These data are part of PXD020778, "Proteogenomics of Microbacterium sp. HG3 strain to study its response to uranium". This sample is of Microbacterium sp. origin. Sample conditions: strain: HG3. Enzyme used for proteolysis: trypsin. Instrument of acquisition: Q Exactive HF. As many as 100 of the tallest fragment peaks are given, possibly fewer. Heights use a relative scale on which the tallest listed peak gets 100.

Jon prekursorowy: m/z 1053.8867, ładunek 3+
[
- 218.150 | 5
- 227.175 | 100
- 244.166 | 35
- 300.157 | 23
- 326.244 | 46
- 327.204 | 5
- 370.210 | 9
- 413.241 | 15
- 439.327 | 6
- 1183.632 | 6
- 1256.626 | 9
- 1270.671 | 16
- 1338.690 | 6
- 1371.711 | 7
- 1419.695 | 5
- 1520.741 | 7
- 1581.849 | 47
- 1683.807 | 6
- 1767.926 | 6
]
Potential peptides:
#1 IIVINPGSKPNETIYTYSEQEMHALLAK [0.90]
Modified residues: none
Formula: C142H227N35O44S
Theoretical neutral mass: 3158.6322 Da
Bonds covered: 8 of 27
Precursor neutral mass: 3158.638 Da
Assigned peaks: y2 (218.150), b2 (227.175), b3 (326.244), internal VIN (327.204), internal PGSK (370.210), b4 (439.327), y11 (1256.626), y12 (1419.695), y13 (1520.741), y14 (1683.807)